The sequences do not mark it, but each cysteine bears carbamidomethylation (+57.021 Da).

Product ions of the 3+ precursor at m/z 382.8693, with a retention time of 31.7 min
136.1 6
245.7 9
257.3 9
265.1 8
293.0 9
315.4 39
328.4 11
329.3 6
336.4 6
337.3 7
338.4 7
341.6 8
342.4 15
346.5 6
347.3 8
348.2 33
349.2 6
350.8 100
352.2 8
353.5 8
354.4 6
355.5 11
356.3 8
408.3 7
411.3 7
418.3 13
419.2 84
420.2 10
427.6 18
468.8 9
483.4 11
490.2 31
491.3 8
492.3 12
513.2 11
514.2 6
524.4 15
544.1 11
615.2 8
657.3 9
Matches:
* YEK(+8)DIAAYR(+10) (confident)
Modified residues: a heavy SILAC label on K3 and a heavy SILAC label on R9 | Precursor mass error: +2.2 ppm | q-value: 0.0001 | Neutral mass: 1145.586 Da
Marked peaks:
350.8: y6-H2O²⁺
419.2: y3
348.2: y2
490.2: y4
427.6: y7²⁺
492.3: y8²⁺
483.4: y8-H2O²⁺
544.1: b4
420.2: y3 iso1
657.3: b5
245.7: y4²⁺
293.0: b2
491.3: y4 iso1
265.1: a2
411.3: b3-H2O

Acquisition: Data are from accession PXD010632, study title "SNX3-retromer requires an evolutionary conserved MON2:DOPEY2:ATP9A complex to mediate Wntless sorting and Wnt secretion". The sample was prepared from Homo sapiens. Experimental condition: strain: RPE-1; material: cell lysate; extract: GFP nanotrap immunoprecipitation; silac channels: GFP (light), GFP-SNX3 (medium), GFP-SNX12 (heavy). Peptides were generated by digestion with trypsin. Fragmentation by CID; spectra measured on LTQ Orbitrap Velos. Fragment tolerance: 0.5 m/z.